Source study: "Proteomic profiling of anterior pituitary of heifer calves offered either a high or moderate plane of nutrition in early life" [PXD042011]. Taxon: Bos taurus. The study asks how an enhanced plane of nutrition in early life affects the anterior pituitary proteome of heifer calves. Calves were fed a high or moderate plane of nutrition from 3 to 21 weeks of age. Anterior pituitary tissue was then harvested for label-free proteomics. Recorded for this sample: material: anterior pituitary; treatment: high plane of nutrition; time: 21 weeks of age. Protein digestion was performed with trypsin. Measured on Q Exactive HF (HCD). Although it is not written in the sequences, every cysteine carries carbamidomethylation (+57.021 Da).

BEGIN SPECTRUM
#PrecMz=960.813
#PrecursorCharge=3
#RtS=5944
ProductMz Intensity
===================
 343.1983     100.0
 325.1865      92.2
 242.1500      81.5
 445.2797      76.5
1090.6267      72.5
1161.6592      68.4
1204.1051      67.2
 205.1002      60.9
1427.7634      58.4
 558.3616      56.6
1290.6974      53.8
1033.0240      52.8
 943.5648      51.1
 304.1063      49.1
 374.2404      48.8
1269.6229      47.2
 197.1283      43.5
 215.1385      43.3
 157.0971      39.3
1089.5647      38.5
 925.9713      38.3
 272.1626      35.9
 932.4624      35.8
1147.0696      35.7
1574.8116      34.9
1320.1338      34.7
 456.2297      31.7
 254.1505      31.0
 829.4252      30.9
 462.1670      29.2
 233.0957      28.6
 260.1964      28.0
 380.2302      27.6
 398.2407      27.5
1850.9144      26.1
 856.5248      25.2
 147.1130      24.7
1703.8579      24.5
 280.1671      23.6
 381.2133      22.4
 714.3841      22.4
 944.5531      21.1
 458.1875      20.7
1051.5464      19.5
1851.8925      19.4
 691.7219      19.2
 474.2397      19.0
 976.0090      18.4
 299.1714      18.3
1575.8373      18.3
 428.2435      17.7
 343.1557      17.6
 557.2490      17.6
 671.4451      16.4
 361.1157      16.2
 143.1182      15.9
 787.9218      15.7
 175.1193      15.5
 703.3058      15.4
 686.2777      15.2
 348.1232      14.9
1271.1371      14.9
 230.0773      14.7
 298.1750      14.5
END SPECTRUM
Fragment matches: 147.1130 y1; 260.1964 y2; 374.2404 y3; 445.2797 y4; 558.3616 y5; 671.4451 y6; 856.5248 y8; 943.5648 y9; 1090.6267 y10; 1161.6592 y11; 1290.6974 y12; 1427.7634 y13; 714.3841 y13(2+); 1574.8116 y14; 787.9218 y14(2+); 1703.8579 y15; 925.9713 y16(2+); 1033.0240 y18(2+); 1089.5647 y19(2+); 1147.0696 y20(2+); 1204.1051 y21(2+); 1269.6229 y22(2+); 1320.1338 y23(2+); 242.1500 b3; 343.1983 b4; 474.2397 b5; 703.3058 b7; 428.2435 y4-NH3; 325.1865 b4-H2O; 456.2297 b5-H2O; 686.2777 b7-NH3; 197.1283 int LT-H2O; 205.1002 int TM-CO; 215.1385 int LT; 230.0773 int ND; 233.0957 int TM; 254.1505 int GLT-H2O; 272.1626 int GLT; 299.1714 int GQI; 361.1157 int MND; 458.1875 int NDID; 462.1670 int TMND
Candidate sequences:
  AGLTMNDIDVFEFHEAFSGQILANLK - secure
Mods: none
Formula: C130H198N32O40S
Monoisotopic mass: 2879.4164 Da
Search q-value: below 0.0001
Species: Bos taurus
Neutral mass: 2879.417 Da
Order not shown by the fragments: A1-L3, D9-V10, G19-Q20